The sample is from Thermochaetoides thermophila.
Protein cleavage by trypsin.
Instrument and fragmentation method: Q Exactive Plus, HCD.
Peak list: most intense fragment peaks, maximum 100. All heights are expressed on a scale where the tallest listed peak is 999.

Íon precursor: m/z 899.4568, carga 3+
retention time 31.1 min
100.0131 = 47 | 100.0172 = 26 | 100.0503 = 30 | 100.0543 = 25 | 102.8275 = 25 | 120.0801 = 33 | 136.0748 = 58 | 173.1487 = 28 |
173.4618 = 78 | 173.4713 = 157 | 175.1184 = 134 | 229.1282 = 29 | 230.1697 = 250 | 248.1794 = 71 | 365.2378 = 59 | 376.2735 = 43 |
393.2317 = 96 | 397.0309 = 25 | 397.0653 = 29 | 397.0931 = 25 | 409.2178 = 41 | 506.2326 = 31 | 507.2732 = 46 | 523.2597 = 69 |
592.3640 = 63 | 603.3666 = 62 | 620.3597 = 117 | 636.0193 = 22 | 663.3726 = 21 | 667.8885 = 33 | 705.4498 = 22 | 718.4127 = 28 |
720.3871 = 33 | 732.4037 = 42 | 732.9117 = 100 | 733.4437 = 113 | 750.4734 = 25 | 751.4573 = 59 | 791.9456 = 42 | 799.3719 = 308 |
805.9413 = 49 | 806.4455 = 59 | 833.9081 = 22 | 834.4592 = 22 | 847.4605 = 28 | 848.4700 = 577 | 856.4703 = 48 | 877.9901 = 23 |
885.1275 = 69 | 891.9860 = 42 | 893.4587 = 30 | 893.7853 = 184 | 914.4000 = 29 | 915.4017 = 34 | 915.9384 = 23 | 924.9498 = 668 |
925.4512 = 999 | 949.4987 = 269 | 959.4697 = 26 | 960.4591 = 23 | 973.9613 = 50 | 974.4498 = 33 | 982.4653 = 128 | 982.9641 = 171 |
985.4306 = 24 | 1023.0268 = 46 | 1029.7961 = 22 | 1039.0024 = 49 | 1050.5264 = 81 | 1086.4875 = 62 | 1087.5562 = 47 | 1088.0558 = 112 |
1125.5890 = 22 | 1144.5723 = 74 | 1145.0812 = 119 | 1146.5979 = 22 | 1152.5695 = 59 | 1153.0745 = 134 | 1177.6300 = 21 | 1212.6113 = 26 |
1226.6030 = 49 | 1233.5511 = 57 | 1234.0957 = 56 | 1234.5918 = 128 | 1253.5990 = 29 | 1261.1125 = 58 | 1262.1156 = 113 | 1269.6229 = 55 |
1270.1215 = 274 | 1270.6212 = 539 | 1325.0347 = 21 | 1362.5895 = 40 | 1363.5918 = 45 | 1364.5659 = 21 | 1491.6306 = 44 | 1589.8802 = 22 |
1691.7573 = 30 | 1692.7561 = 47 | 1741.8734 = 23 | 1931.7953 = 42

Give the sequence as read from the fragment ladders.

The precursor, m/z 899.4568 with charge state 3+, has neutral mass 2695.349 Da.

With water plus a proton (19.018) as the starting point, the y ladder from the C-terminus reads:
y1 175.1184: +156.1006 = R
y3 409.2178: +234.0994 = perhaps A + Y, or F + S, or H + P (order unknown)
y4 523.2597: +114.0419 = N
y6 799.3719: +276.1122 = perhaps E + F (order unknown)
y7 914.4000: +115.0281 = D
y8 985.4306: +71.0306 = A
y9 1086.4875: +101.0569 = T
y10 1233.5511: +147.0636 = F
y11 1362.5895: +129.0384 = E
y12 1491.6306: +129.0411 = E
Remaining mass between the last y ion and MH+: 1204.73 = a stretch that the mass alone does not identify

The b series is read from the N-terminus and starts from a proton (1.007):
b1 393.2317: +392.2244 = Y with the terminal +229.16
b ion 507.2732: +114.0415 = tentatively N, or G + G
b ion 620.3597: +113.0865 = L/I
b ion 733.4437: +113.0840 = L/I
b ion 848.4700: +115.0263 = tentatively D

Across the two ladders, b 848.4700 to the complement of y 1491.6306: 357.26 = K(+229.16)

The steps fix (+229.16)-Y[gap 114.0415]LL[gap 115.0263]K(+229.16)EEFTAD[gap 276.1122]N[gap 234.0994]R, where a mass stands for residues that they leave open. L is written for L/I.

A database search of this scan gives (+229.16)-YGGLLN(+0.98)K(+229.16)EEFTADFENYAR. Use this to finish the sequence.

GG weighs 114.043, for the gap of 114.0415.
N(+0.98) weighs 115.027, for the gap of 115.0263.
FE weighs 276.111, for the gap of 276.1122.
YA weighs 234.100, for the gap of 234.0994.
Its calculated mass is 2695.354 Da, and the precursor gives 2695.349.

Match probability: 0.99
Explained peaks: [(925.4512, "y13^2+ isotope"), (924.9498, "y13^2+"), (848.4700, "b6"), (799.3719, "y6"), (949.4987, "b13^2+"), (230.1697, "whole tag"), (893.7853, "parent-NH3^3+"), (982.9641, "y14^2+ isotope"), (175.1184, "y1"), (1153.0745, "y18^2+ isotope"), (982.4653, "y14^2+"), (1145.0812, "b16^2+ isotope"), (620.3597, "b4"), (733.4437, "b5"), (1088.0558, "b15^2+ isotope"), (393.2317, "b1"), (1144.5723, "b16^2+"), (523.2597, "y4"), (592.3640, "a4"), (603.3666, "b7^2+"), (1086.4875, "y9"), (365.2378, "a1"), (806.4455, "b10^2+ isotope"), (1152.5695, "y18^2+"), (136.0748, "imm. Y"), (1233.5511, "y10"), (973.9613, "y14-NH3^2+"), (1039.0024, "y15^2+"), (805.9413, "b10^2+"), (856.4703, "b11^2+"), (1087.5562, "b15^2+"), (507.2732, "b3"), (1023.0268, "b14^2+"), (1363.5918, "y11 isotope"), (1491.6306, "y12"), (891.9860, "b12^2+"), (732.4037, "b9^2+"), (409.2178, "y3"), (1362.5895, "y11"), (120.0801, "imm. F"), (667.8885, "b8^2+"), (506.2326, "y4-NH3"), (893.4587, "parent-H2O^3+"), (914.4000, "y7"), (229.1282, "y2-NH3"), (847.4605, "b11-H2O^2+"), (985.4306, "y8"), (915.9384, "y13-H2O^2+"), (705.4498, "a5")]